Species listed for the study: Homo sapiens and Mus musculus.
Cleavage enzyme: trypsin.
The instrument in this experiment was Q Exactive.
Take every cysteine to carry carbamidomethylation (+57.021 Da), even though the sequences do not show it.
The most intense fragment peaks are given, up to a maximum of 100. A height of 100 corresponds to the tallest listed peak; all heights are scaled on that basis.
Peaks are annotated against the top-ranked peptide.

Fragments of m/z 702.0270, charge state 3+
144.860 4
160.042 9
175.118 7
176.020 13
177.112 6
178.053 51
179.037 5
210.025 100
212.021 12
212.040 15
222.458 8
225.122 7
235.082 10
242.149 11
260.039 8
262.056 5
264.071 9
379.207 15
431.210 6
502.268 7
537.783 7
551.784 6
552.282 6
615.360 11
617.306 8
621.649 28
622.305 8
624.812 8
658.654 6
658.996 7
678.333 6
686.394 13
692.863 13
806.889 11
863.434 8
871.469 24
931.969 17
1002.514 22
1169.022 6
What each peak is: y1 +R (175.118), y4 +QQA (502.268), y5 +L (615.360), y6 +A (686.394), y8 +GQ (871.469), y9 +M (1002.514), y12++ +SHE (678.333), y14++ +KE (806.889), y15++ +L (863.434), y16++ +H (931.969), y16+++ (621.649), b2 +LQ (242.149), b3 +H (379.207), b9++ (551.784), b10++ +M (617.306), b2-NH3 (225.122), b9++ 13C (552.282)
Rank 1: LQHLKESHEMGQALQQAR, probability 0.99
Modifications: none
Molecular formula: C88H146N30O28S
Calculated mass: 2103.0644 Da
Precursor error: -2.5 ppm
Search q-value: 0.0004
Taxon: Homo sapiens
Neutral mass: 2103.059 Da